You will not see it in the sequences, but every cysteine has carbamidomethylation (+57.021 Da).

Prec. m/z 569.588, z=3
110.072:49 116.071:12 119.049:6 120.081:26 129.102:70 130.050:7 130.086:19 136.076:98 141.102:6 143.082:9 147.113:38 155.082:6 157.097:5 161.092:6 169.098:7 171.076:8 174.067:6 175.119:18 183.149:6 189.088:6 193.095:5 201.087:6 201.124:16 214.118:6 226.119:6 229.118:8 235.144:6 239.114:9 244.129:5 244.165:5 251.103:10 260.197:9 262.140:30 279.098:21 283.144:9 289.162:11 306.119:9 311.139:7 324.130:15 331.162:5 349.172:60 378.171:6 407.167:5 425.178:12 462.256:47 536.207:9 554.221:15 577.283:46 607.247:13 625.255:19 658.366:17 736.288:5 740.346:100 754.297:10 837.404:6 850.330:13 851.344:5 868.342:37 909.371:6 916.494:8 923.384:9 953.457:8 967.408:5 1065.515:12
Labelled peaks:
110.072  imm(H)
129.102  y1-H2O+
130.086  y1-NH3+
136.076  imm(Y)
147.113  y1+
157.097  internal GV
201.087  internal EA
201.124  internal IS
214.118  internal GGV
229.118  internal DI
239.114  internal HT
244.129  y2-H2O+
251.103  internal YD-CO
262.140  y2+
279.098  internal YD
306.119  b3-H2O+
324.130  b3+
331.162  y3-H2O+
349.172  y3+
407.167  b4-H2O+
425.178  b4+
462.256  y4+
536.207  b5-H2O+
554.221  b5+
577.283  y5+
607.247  b6-H2O+
625.255  b6+
736.288  b7-H2O+
740.346  y6+
754.297  b7+
850.330  b9-H2O+
868.342  b9+
953.457  y9+
967.408  b10+
Call: GEHTEAEGGVYDISN(deam)K (confident)
Elemental formula: C71H107N19O30
Calculated mass: 1705.7431 Da
Matched intensity: 76%
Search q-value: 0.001
Neutral mass: 1705.742 Da

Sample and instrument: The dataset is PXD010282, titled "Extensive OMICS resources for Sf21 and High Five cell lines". The study covers Spodoptera frugiperda and Trichoplusia ni. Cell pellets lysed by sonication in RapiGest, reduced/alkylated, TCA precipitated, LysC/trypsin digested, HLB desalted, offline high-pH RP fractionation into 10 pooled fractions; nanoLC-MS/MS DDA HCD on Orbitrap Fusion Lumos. The sample: strain: Sf21; material: cells; extract: tryptic peptides, high pH reversed-phase prefractionated; method: MaxQuant Andromeda peak list, HCD FTMS. The peptides come from proteins digested with trypsin. Where isotope peaks gave a fragment's charge, it was converted to its singly charged m/z.